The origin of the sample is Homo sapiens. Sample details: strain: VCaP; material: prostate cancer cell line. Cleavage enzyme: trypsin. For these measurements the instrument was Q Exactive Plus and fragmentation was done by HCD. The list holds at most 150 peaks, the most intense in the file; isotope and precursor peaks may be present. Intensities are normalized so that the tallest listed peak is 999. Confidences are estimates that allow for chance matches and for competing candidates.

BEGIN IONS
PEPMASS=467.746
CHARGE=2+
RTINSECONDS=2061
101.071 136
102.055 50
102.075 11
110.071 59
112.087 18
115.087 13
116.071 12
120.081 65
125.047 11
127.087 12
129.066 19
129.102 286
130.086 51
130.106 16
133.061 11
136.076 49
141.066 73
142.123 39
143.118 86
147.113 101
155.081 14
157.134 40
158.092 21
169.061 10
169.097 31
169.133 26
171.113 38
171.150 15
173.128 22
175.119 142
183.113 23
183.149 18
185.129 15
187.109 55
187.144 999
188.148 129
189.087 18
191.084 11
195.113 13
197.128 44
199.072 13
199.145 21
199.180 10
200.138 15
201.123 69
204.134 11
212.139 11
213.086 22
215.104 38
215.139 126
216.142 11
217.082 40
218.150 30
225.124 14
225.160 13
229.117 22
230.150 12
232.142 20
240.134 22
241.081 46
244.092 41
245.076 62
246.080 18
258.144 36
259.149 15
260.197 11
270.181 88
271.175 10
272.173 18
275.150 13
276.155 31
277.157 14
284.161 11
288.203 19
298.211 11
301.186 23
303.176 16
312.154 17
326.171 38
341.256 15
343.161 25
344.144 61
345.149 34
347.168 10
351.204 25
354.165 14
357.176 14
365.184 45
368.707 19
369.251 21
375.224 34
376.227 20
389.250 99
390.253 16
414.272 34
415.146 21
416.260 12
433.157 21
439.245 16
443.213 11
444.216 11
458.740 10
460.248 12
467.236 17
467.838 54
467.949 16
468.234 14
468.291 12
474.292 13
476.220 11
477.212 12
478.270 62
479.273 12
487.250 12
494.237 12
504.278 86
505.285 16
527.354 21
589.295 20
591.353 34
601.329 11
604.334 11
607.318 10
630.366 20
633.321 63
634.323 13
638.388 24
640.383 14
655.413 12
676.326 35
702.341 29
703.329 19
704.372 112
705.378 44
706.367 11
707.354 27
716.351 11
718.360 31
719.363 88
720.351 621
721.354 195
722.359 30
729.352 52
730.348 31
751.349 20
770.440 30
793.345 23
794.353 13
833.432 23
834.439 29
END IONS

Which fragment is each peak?
mz,ion
175.119,y1 +R
288.203,y2 +I
389.250,y3 +T
504.278,y4 +D
633.321,y5 +E
720.351,y6 +S
833.432,y7 +I
215.139,b2 +TI
158.092,y1-NH3
271.175,y2-NH3
487.250,y4-NH3
702.341,y6-H2O
703.329,y6-NH3
197.128,b2-H2O
284.161,b3-H2O
187.144,a2
458.740,p-H2O 2+
173.128,internal IS-CO
183.113,internal IS-H2O
189.087,internal SE-CO
199.072,internal SE-H2O
201.123,internal IS
217.082,internal SE
245.076,internal ED
433.157,internal SEDT
102.055,Imm-E
112.087,Imm-R-NH3
188.148,a2 13C
216.142,b2 13C
246.080,internal ED 13C
390.253,y3 13C
505.285,y4 13C
634.323,y5 13C
721.354,y6 13C
722.359,y6 13C2

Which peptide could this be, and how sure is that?
- TISEDTIR (0.95)

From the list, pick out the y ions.
y1, y2, y3, y4, y5, y6 and y7.

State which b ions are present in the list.
b2.

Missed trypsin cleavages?
None were missed.

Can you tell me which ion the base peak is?
m/z 187.144 is labelled a2, which refers to the first 2 residues (TI), charge 1+, minus CO.